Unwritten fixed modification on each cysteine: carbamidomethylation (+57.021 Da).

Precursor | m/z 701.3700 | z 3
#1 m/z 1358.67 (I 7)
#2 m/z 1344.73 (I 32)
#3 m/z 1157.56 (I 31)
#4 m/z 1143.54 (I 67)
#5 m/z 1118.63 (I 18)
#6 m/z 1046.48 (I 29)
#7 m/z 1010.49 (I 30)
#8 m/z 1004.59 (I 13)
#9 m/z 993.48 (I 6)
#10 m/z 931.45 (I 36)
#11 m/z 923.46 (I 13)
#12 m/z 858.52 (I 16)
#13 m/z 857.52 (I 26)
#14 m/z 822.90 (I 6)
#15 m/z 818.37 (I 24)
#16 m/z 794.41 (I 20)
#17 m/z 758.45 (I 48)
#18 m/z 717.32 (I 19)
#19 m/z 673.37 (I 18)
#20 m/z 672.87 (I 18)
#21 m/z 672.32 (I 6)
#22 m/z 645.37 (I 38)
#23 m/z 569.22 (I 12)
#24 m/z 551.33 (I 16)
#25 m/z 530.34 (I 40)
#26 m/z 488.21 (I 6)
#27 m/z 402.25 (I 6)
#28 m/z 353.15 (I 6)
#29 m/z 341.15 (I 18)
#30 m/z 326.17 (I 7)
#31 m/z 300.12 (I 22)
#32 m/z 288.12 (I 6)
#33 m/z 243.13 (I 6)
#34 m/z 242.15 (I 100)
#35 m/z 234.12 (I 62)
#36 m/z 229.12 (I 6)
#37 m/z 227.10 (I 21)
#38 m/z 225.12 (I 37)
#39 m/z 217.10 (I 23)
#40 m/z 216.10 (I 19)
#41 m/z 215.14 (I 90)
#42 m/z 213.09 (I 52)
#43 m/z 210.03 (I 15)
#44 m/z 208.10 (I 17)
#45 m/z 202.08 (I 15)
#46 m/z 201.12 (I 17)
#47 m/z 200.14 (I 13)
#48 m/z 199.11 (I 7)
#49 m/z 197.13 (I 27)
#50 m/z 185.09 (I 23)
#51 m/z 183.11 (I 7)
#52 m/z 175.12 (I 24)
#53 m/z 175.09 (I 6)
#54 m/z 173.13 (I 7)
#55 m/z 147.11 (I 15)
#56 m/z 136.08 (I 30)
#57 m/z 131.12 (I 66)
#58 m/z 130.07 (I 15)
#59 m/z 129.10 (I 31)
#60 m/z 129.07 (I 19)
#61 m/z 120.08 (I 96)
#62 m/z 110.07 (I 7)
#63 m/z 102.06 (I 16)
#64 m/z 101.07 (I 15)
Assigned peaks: 147.11 (y1); 530.34 (y4); 645.37 (y5); 758.45 (y6); 857.52 (y7); 1004.59 (y8); 1118.63 (y9); 1344.73 (y11); 672.87 (y11++); 242.15 (b2); 129.10 (y1-H2O); 225.12 (b2-NH3); 300.12 (SN[+0.9840]P internal); 341.15 (PEN internal); 488.21 (PENF internal); 101.07 (Q immonium); 102.06 (E immonium); 120.08 (F immonium); 673.37 (y11++ iso1)
Ranked matches:
1) LQVTNSN[+0.9840]PENFVLDINRK: 40%
2) LQVTN[+0.9840]SNPENFVLDINRK: 40%
3) LQVTNSNPENFVLDINRK with an M+1 precursor: 20%
Species: Homo sapiens | Precursor neutral mass: 2101.088 Da

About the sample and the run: The sample was prepared from Homo sapiens. Cleavage enzyme: trypsin. Fragmented by HCD.